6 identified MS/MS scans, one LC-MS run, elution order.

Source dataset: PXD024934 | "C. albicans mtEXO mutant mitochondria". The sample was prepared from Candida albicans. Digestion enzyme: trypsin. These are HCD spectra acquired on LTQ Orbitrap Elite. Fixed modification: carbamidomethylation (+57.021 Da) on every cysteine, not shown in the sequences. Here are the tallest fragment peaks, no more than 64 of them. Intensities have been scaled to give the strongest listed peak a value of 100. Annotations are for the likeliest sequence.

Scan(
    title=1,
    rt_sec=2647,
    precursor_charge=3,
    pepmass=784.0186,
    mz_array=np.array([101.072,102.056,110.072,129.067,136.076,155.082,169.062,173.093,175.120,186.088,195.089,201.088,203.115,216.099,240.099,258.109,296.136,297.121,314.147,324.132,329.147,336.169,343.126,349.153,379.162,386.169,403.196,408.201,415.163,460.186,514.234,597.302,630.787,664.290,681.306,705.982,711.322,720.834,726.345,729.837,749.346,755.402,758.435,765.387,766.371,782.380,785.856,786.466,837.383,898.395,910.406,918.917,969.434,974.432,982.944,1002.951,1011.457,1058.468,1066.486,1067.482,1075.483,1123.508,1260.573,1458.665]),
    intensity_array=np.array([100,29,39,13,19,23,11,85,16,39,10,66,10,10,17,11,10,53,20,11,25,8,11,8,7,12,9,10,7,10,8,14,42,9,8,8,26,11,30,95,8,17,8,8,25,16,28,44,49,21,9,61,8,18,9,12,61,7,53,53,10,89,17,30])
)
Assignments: y1 at 175.120; y5 at 597.302; y6 at 726.345; y8 at 898.395; y9 at 969.434; y10 at 1066.486; y11 at 1123.508; y12 at 1260.573; y12^2+ at 630.787; y13^2+ at 681.306; y14 at 1458.665; y14^2+ at 729.837; y16^2+ at 837.383; y17^2+ at 918.917; y18^2+ at 982.944; y19^2+ at 1011.457; y20^2+ at 1075.483; b2 at 201.088; b3 at 329.147; b4 at 386.169; b5 at 514.234; y3-H2O^2+ at 203.115; y14-H2O^2+ at 720.834; y17-NH3^2+ at 910.406; y18-NH3^2+ at 974.432; y19-NH3^2+ at 1002.951; a2 at 173.093; internal-AG at 129.067; internal-GP at 155.082; internal-QG at 186.088; internal-HG at 195.089; internal-SQ at 216.099; internal-EQ-H2O at 240.099; internal-EQ at 258.109; internal-THG at 296.136; internal-QGQ at 314.147; internal-PTH at 336.169; internal-GQY at 349.153; internal-QYS at 379.162; immonium Q at 101.072; immonium E at 102.056; immonium H at 110.072; immonium Y at 136.076; y10 13C at 1067.482
Top hit: AEQGQYSQPTHGPAGDESSFTR, 0.99
Formula: C98H144N30O38
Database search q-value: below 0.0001
From protein: Protein SUR7 (SUR7, Q5A4M8)
Residues whose order the peaks leave open: A1-E2, S7-Q8, G15-D16, S18-T21

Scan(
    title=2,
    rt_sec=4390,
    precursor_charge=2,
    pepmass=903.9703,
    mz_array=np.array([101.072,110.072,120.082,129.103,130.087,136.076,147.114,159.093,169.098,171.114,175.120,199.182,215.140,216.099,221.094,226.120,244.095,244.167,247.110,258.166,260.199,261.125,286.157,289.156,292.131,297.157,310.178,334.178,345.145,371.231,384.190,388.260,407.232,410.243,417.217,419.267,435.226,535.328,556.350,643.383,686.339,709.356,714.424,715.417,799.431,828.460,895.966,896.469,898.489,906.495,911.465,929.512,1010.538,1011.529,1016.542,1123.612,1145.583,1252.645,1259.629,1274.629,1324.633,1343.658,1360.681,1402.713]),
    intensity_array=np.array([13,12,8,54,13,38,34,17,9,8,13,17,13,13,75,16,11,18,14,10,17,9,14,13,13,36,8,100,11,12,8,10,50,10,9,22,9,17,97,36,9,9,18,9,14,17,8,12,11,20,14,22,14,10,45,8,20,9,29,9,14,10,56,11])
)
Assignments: y1 at 147.114; y2 at 260.199; y3 at 388.260; y5 at 556.350; y6 at 643.383; y7 at 714.424; y8 at 828.460; y9 at 929.512; y10 at 1016.542; y11 at 1145.583; y12 at 1259.629; y13 at 1360.681; b2 at 221.094; b3 at 334.178; y1-H2O at 129.103; y1-NH3 at 130.087; y3-NH3 at 371.231; y13-NH3 at 1343.658; internal-PA at 169.098; internal-GL at 171.114; internal-IT at 215.140; internal-TN at 216.099; internal-NE at 244.095; internal-PAQ at 297.157; internal-TNE at 345.145; internal-SPAQ at 384.190; internal-PAQL at 410.243; immonium Q at 101.072; immonium Y at 136.076
Top hit: YGLITNESTNASPAQLK, 0.99
Formula: C78H127N21O28
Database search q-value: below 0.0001
From protein: malate dehydrogenase (oxaloacetate-decarboxylating) (MAE1, Q5A4M2)
Residues whose order the peaks leave open: Y1-G2, P13-A14

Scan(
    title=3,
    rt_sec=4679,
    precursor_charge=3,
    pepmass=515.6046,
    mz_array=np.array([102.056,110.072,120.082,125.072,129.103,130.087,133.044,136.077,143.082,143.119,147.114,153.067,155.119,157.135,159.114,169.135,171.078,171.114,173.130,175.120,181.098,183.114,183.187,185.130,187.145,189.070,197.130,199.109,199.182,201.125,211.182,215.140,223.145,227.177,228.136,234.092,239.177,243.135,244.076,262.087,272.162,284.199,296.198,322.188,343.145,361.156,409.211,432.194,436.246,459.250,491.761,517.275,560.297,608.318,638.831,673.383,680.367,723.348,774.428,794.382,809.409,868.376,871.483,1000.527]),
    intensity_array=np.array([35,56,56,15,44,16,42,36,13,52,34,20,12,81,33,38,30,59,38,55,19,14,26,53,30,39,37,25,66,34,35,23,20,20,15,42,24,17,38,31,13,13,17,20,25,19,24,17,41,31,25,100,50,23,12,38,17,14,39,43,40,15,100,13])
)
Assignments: y1 at 175.120; y2 at 322.188; y3 at 459.250; y4 at 560.297; y5 at 673.383; y6 at 774.428; y7 at 871.483; y7^2+ at 436.246; y8 at 1000.527; b2 at 262.087; b3 at 361.156; b4 at 432.194; y8-H2O^2+ at 491.761; b2-H2O at 244.076; b3-H2O at 343.145; a1 at 133.044; a2 at 234.092; internal-TVA at 272.162; internal-VAL at 284.199; immonium E at 102.056; immonium H at 110.072; immonium F at 120.082
Top hit: CTVALEPTLTHFR, 0.99
Formula: C68H109N19O20S
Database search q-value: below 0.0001
From protein: Mtf2-like C-terminal domain-containing protein (CAALFM_C108630WA, A0A1D8PEF5)
Residues whose order the peaks leave open: C1-T2

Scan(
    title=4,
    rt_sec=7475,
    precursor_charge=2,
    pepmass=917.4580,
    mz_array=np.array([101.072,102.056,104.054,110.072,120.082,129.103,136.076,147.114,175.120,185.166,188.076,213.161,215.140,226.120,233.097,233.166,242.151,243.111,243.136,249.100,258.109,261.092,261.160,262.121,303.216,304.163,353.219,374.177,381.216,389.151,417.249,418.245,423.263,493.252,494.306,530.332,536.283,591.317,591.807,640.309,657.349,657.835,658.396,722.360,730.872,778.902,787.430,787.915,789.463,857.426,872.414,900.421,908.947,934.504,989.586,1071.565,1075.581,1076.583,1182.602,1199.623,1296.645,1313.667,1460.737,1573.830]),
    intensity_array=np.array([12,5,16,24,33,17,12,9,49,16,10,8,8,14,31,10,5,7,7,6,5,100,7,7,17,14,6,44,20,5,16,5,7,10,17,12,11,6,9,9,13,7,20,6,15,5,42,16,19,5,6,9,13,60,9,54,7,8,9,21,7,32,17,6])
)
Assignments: y1 at 175.120; y2 at 304.163; y3 at 417.249; y4 at 530.332; y5 at 658.396; y6 at 787.430; y7 at 934.504; y8 at 1071.565; y8^2+ at 536.283; y9 at 1199.623; y10 at 1313.667; y11 at 1460.737; y11^2+ at 730.872; y12 at 1573.830; b2 at 261.092; b3 at 374.177; y9-NH3 at 1182.602; y9-NH3^2+ at 591.807; y10-NH3 at 1296.645; y11-NH3^2+ at 722.360; y12-NH3^2+ at 778.902; a2 at 233.097; precursor-NH3^2+ at 908.947; internal-EL-CO at 215.140; internal-LF-CO at 233.166; internal-QL at 242.151; internal-NQ at 243.111; internal-EL at 243.136; internal-EQ at 258.109; internal-LF at 261.160; internal-FN at 262.121; immonium Q at 101.072; immonium E at 102.056; immonium M at 104.054; immonium H at 110.072; immonium F at 120.082
Top hit: MELFNQHFEQLLER, 0.99
Formula: C82H124N22O24S
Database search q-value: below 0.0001
From protein: Hsp70 family chaperone (LHS1, A0A1D8PGU0)
Residues whose order the peaks leave open: M1-E2

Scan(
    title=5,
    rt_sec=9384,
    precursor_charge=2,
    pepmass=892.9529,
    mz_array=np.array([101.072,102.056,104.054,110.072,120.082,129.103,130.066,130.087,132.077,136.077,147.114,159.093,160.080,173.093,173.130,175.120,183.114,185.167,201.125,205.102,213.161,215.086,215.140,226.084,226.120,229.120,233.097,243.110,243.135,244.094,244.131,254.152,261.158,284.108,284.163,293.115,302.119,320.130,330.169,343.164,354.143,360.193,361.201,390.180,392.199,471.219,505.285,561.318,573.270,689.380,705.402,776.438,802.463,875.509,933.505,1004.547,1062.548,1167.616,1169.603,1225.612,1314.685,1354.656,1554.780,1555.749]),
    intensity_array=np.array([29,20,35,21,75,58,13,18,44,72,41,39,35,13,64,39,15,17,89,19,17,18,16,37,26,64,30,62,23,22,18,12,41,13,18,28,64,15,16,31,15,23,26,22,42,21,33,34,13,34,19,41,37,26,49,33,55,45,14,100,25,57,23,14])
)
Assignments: y1 at 147.114; y2 at 261.158; y3 at 392.199; y4 at 505.285; y6 at 705.402; y7 at 776.438; y8 at 875.509; y9 at 1004.547; y10 at 1167.616; y11 at 1314.685; b2 at 229.120; b3 at 343.164; b4 at 471.219; y1-H2O at 129.103; y1-NH3 at 130.087; y2-NH3 at 244.131; a2 at 201.125; internal-NQF at 390.180; immonium Q at 101.072; immonium E at 102.056; immonium M at 104.054; immonium F at 120.082; immonium Y at 136.077
Top hit: VENQFYEVASLLMNK, 0.99
Formula: C80H125N19O25S
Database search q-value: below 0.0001
From protein: Linker nucleoporin (NUP82, A0A1D8PQA2)
Residues whose order the peaks leave open: V1-E2, S10-L11

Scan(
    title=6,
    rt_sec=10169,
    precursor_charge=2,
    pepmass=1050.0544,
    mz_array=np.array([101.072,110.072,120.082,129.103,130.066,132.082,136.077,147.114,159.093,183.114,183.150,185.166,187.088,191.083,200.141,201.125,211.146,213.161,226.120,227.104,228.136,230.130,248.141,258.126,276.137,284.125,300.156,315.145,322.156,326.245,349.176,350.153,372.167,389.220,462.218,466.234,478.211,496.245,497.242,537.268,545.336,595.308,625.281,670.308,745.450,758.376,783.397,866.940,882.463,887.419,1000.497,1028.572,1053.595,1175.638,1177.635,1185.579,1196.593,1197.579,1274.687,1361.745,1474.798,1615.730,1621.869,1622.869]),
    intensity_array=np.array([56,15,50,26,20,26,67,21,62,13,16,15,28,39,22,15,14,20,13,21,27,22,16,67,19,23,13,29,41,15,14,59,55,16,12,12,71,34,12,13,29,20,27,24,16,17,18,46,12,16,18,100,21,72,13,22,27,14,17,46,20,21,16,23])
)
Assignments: y1 at 147.114; y5 at 545.336; y7 at 745.450; y10 at 1028.572; y11 at 1175.638; y13 at 1361.745; b2 at 350.153; b3 at 478.211; b4 at 625.281; y1-H2O at 129.103; a2 at 322.156; internal-IS-H2O at 183.114; internal-IV-CO at 185.166; internal-IS at 201.125; internal-IV at 213.161; internal-QF-CO at 248.141; internal-QF at 276.137; internal-PGE at 284.125; internal-IGE at 300.156; internal-WQ at 315.145; internal-QFI at 389.220; internal-WQF at 462.218; immonium Q at 101.072; immonium F at 120.082; immonium Y at 136.077; immonium W at 159.093
Top hit: YWQFISVFPGESIGEIVK, 0.99
Formula: C102H147N21O27
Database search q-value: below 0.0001
From protein: Dck1p (DCK1, A0A1D8PH11)
Residues whose order the peaks leave open: Y1-W2, S6-V7, P9-E11, S12-I13, G14-V17
Probable second peptide in the scan: AWNISDDLGQIEYVFSDK (2+, m/z 1050.50): b2 at 258.126; y3 at 349.176; b3 at 372.167; y4 at 496.245; y5 at 595.308; y6 at 758.376; y7 at 887.419; y10 at 1185.579